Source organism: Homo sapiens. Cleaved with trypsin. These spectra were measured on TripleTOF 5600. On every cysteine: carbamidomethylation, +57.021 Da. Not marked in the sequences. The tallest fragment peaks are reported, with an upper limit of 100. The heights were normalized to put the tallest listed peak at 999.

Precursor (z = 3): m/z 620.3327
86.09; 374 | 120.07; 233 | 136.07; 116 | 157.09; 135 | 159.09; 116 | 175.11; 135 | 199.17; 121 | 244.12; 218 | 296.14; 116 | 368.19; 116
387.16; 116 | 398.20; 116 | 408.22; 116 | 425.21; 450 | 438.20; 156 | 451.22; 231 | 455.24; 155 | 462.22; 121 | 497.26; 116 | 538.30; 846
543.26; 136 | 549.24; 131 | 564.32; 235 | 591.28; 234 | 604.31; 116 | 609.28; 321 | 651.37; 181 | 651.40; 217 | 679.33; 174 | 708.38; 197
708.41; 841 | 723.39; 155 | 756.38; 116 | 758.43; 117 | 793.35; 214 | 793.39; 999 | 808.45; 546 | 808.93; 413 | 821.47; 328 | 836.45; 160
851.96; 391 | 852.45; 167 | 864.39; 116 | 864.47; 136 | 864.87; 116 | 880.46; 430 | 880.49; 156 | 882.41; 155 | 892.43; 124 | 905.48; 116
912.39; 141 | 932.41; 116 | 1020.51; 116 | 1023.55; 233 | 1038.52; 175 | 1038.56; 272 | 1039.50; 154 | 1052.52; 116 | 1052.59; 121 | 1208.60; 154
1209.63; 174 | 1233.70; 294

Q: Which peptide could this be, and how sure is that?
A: VGSPERPLSDLGLISYR, very strong, 99%

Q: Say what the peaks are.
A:
425.21: y3+
538.30: y4+
708.41: y6+
723.39: b7+
808.45: y14++
821.47: y7+
836.45: b8+
851.96: y15++
880.46: y16++
905.48: b9-H2O+
1020.51: b10-H2O+
1023.55: y9+
1038.52: b10+
1233.70: y11+

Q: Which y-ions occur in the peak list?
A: y3, y4, y6, y7, y9, y11, y14, y15 and y16.

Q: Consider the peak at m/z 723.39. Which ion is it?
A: Ion: b7+. m/z: 723.39. Corresponds to the first 7 residues (VGSPERP), charge 1+.

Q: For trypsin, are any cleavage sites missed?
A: No site was missed.

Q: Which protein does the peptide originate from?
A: Histone acetyltransferase KAT7 (KAT7, O95251), residues 504 to 520.